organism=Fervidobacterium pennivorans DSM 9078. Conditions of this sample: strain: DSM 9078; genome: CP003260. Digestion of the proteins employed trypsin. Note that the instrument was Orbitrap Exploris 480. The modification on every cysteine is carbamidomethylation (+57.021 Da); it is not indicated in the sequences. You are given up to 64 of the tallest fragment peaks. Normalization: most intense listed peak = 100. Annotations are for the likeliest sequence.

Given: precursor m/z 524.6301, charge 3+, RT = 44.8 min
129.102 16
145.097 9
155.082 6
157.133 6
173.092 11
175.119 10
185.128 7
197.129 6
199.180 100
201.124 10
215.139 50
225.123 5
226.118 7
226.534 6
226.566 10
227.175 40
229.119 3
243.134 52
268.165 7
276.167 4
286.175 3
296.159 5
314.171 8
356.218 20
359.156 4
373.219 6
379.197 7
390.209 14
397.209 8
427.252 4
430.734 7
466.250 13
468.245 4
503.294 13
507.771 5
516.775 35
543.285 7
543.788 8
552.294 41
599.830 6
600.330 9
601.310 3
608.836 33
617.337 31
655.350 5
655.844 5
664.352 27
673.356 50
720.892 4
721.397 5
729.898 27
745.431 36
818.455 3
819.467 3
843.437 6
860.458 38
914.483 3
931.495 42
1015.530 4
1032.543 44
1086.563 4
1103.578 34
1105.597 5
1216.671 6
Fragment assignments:
- 145.097: int. AT-CO
- 155.082: int. AT-H2O
- 157.133: int. LA-CO
- 173.092: int. AT
- 175.119: y1
- 185.128: int. LA
- 199.180: a2
- 215.139: int. LE-CO
- 225.123: int. LE-H2O
- 227.175: b2
- 243.134: int. LE
- 268.165: int. LAT-H2O
- 276.167: y2
- 286.175: int. LAT
- 296.159: int. ELA-H2O
- 314.171: int. ELA
- 356.218: b3
- 359.156: int. ATAD
- 373.219: y6^2
- 390.209: y3
- 427.252: int. LELA
- 430.734: y7^2
- 466.250: y8^2
- 503.294: y4
- 507.771: y9-H2O^2
- 516.775: y9^2
- 543.285: y10-H2O^2
- 543.788: y10-H2O^2 iso1
- 552.294: y10^2
- 599.830: y11-H2O^2
- 600.330: y11-H2O^2 iso1
- 608.836: y11^2
- 617.337: y5
- 664.352: y12-H2O^2
- 673.356: y12^2
- 720.892: y13-H2O^2
- 721.397: y13-H2O^2 iso1
- 729.898: y13^2
- 745.431: y6
- 843.437: y7-NH3
- 860.458: y7
- 931.495: y8
- 1032.543: y9
- 1086.563: y10-NH3
- 1103.578: y10
- 1216.671: y11
Proposed sequence: ILELATADKNINTR - near certain, 99%
Mods: none; Theoretical neutral mass: 1570.8679 Da; Bonds covered: 13 of 13; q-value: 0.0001; Source protein: S-layer protein (Ferpe_1133, H9UCJ1); Protein positions: 116-129; Taxon: Fervidobacterium pennivorans; Order not fixed by the main ion series: none